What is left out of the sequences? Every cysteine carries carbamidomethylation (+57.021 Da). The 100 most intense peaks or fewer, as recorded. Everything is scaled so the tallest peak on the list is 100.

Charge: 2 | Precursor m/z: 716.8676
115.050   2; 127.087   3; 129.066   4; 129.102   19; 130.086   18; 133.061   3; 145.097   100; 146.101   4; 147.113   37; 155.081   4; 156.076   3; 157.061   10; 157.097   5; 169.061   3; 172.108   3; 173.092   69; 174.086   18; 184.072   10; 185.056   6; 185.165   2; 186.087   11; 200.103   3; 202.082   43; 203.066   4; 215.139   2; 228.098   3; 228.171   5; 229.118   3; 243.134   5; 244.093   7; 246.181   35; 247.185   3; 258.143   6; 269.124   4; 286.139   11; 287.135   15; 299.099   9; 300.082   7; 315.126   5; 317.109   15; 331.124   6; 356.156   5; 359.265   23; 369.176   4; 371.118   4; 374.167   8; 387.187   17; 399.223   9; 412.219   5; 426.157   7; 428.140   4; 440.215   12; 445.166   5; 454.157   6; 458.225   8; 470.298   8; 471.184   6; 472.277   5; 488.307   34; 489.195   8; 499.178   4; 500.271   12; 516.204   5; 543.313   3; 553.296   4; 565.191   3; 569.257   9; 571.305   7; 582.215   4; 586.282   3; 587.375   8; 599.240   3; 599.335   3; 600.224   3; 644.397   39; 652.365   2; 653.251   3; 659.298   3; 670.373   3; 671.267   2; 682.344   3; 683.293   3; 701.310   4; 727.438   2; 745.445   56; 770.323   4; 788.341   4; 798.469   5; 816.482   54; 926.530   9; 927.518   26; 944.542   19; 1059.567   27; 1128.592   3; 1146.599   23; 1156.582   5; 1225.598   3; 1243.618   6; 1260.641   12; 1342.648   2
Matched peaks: 145.097 a2, 173.092 b2, 745.445 y7, 816.482 y8, 202.082 internal NS, 644.397 y6, 147.113 y1, 246.181 y2, 488.307 y4, 1059.567 y10, 927.518 y9-NH3, 359.265 y3, 1146.599 y11, 129.102 y1-H2O, 944.542 y9, 174.086 internal NS-CO, 130.086 y1-NH3, 387.187 internal TGVE, 317.109 internal NSD, 287.135 b3, 1260.641 y12, 286.139 internal GVE, 186.087 internal AN, 184.072 internal NS-H2O, 299.099 internal NSD-H2O, 399.223 internal GVEI, 926.530 y9-H2O, 470.298 y4-H2O, 489.195 b5, 587.375 y5, 374.167 b4, 244.093 internal DQ, 258.143 internal TGV, 185.056 internal SD-H2O, 471.184 b5-H2O, 1243.618 y12-NH3, 331.124 internal SDQ, 243.134 internal EI, 798.469 y8-H2O, 157.097 internal GV, 228.171 y2-H2O, 356.156 b4-H2O, 445.166 internal NSDQ, 146.101 a2 M+1, 269.124 b3-H2O, 203.066 internal SD, 155.081 b2-H2O, 200.103 internal QA, 172.108 internal QA-CO, 599.240 b6-H2O, 600.224 b6-NH3, 229.118 internal VE, 1128.592 y11-H2O, 247.185 y2 M+1, 215.139 internal EI-CO, 727.438 y7-H2O, 671.267 b7-NH3
What it could be: {"TANSDQATGVEIVK": 0.99}
Formula: C59H101N17O24
Theoretical neutral mass: 1431.7205 Da
Mass error: +0.1 ppm
Matched intensity: 82%
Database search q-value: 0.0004
Taxon: Spodoptera frugiperda
Measured neutral mass: 1431.721 Da
Stretches of unproven order: T1-A2

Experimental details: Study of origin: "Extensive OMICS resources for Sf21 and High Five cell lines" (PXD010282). Organisms in this study: Spodoptera frugiperda and Trichoplusia ni. Recorded for this sample: strain: Sf21; material: cells; extract: tryptic peptides, high pH reversed-phase prefractionated; method: MaxQuant Andromeda peak list, HCD FTMS. Enzyme used for proteolysis: trypsin. These are deconvoluted peaks, so an ion of higher charge, the precursor included, can appear at its 1+ m/z.